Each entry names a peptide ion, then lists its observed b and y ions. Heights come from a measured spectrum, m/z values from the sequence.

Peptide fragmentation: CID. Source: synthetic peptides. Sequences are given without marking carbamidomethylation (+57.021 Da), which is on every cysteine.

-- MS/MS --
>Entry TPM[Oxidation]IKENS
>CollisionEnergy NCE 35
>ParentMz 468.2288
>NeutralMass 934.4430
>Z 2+
[199.108, 10] = b2+;[220.093, 1] = y2+;[294.165, 2] = b5++;[346.143, 2] = b3+;[349.135, 2] = y3+;
[358.686, 2] = b6++;[369.179, 22] = y6++;[415.707, 31] = b7++;[417.705, 75] = y7++;[459.227, 100] = b4+;
[477.230, 9] = y4+;[587.322, 2] = b5+;[590.314, 12] = y5+;[716.365, 5] = b6+;[737.350, 22] = y6+;
[830.408, 4] = b7+

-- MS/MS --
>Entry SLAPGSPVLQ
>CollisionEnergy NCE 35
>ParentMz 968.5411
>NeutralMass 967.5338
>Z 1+
[456.282, 15] = y4+;[543.314, 2] = y5+;[697.388, 100] = y7+;[709.388, 5] = b8+;[768.425, 26] = y8+;
[822.472, 16] = b9+

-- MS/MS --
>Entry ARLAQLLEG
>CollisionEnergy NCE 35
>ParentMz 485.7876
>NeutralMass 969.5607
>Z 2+
[205.082, 11] = y2+;[318.166, 5] = y3+;[327.208, 2] = b6++;[383.750, 21] = b7++;[412.267, 3] = b4+;
[431.250, 5] = y4+;[448.272, 100] = b8++;[540.325, 7] = b5+;[559.309, 2] = y5+;[653.409, 11] = b6+;
[743.430, 1] = y7+;[766.493, 43] = b7+

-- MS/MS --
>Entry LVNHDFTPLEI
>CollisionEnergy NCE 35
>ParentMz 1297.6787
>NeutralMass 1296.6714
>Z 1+
[464.262, 3] = b4+;[471.281, 3] = y4+;[579.289, 19] = b5+;[726.357, 26] = b6+;[827.405, 83] = b7+;
[924.457, 3] = b8+;[971.483, 10] = y8+;[1037.542, 25] = b9+;[1085.526, 14] = y9+;[1166.584, 100] = b10+;
[1184.595, 10] = y10+

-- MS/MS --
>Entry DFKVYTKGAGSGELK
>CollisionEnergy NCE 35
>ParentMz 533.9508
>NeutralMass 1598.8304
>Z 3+
[223.634, 3] = y4++;[260.197, 47] = y2+;[263.103, 6] = b2+;[327.168, 3] = b5++;[359.690, 3] = y8++;
[391.198, 9] = b3+;[423.738, 12] = y9++;[441.740, 15] = b7++;[446.261, 26] = y4+;[470.250, 15] = b8++;
[474.261, 21] = y10++;[490.266, 56] = b4+;[505.769, 9] = b9++;[555.793, 50] = y11++;[577.796, 6] = b11++;
[590.314, 35] = y6+;[605.327, 91] = y12++;[606.306, 85] = b12++;[653.329, 24] = b5+;[661.352, 29] = y7+;
[669.375, 100] = y13++;[670.828, 56] = b13++;[718.373, 82] = y8+;[727.370, 29] = b14++;[742.909, 6] = y14++;
[754.377, 15] = b6+;[846.468, 3] = y9+;[882.472, 9] = b7+;[939.493, 6] = b8+;[947.516, 3] = y10+

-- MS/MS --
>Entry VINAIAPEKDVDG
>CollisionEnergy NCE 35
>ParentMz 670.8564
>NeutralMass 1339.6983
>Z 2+
[191.066, 1] = y2+;[213.160, 1] = b2+;[327.203, 4] = b3+;[398.240, 19] = b4+;[507.759, 1] = y10++;
[511.324, 20] = b5+;[526.293, 13] = b10++;[533.257, 2] = y5+;[564.780, 2] = y11++;[575.827, 19] = b11++;
[582.361, 27] = b6+;[621.322, 2] = y12++;[633.340, 100] = b12++;[662.299, 8] = y6+;[759.352, 56] = y7+;
[830.389, 47] = y8+;[936.551, 1] = b9+;[943.473, 10] = y9+;[1014.510, 3] = y10+;[1051.578, 12] = b10+;
[1128.553, 6] = y11+;[1150.647, 30] = b11+

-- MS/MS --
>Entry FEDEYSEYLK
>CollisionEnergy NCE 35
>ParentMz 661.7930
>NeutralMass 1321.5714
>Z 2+
[260.197, 3] = y2+;[277.118, 26] = b2+;[392.145, 10] = b3+;[423.260, 6] = y3+;[521.188, 8] = b4+;
[523.737, 6] = y8++;[552.303, 7] = y4+;[588.259, 2] = y9++;[639.335, 32] = y5+;[684.251, 5] = b5+;
[771.283, 2] = b6+;[802.398, 31] = y6+;[900.326, 3] = b7+;[931.441, 14] = y7+;[1046.468, 100] = y8+;
[1063.389, 3] = b8+;[1175.510, 6] = y9+;[1176.473, 9] = b9+

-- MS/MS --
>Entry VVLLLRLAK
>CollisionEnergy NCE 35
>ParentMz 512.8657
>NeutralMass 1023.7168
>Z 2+
[199.144, 29] = b2+;[218.150, 3] = y2+;[300.713, 3] = y5++;[312.228, 19] = b3+;[331.234, 6] = y3+;
[347.752, 6] = b6++;[357.255, 7] = y6++;[404.294, 5] = b7++;[413.797, 100] = y7++;[425.312, 9] = b4+;
[439.813, 14] = b8++;[463.331, 28] = y8++;[487.335, 25] = y4+;[538.396, 3] = b5+;[600.419, 49] = y5+;
[694.497, 15] = b6+;[713.503, 45] = y6+;[807.581, 13] = b7+;[826.587, 84] = y7+;[878.619, 32] = b8+;
[925.656, 3] = y8+

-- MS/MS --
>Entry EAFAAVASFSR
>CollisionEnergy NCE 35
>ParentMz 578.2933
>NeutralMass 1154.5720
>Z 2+
[175.119, 19] = y1+;[201.087, 11] = b2+;[262.151, 15] = y2+;[284.148, 7] = y5++;[348.155, 11] = b3+;
[369.201, 7] = y7++;[409.219, 33] = y3+;[419.193, 11] = b4+;[478.253, 22] = y9++;[490.230, 30] = b5+;
[496.251, 78] = y4+;[513.772, 15] = y10++;[567.289, 100] = y5+;[589.298, 19] = b6+;[660.335, 33] = b7+;
[666.357, 67] = y6+;[737.394, 48] = y7+;[747.367, 15] = b8+;[808.431, 26] = y8+;[894.436, 7] = b9+;
[955.500, 15] = y9+;[981.468, 7] = b10+

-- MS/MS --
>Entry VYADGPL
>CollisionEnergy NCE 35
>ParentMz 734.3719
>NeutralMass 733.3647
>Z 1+
[229.155, 31] = y2+;[263.139, 17] = b2+;[286.176, 30] = y3+;[334.176, 10] = b3+;[401.203, 43] = y4+;
[449.203, 66] = b4+;[472.240, 100] = y5+;[506.225, 84] = b5+;[603.277, 33] = b6+;[635.304, 14] = y6+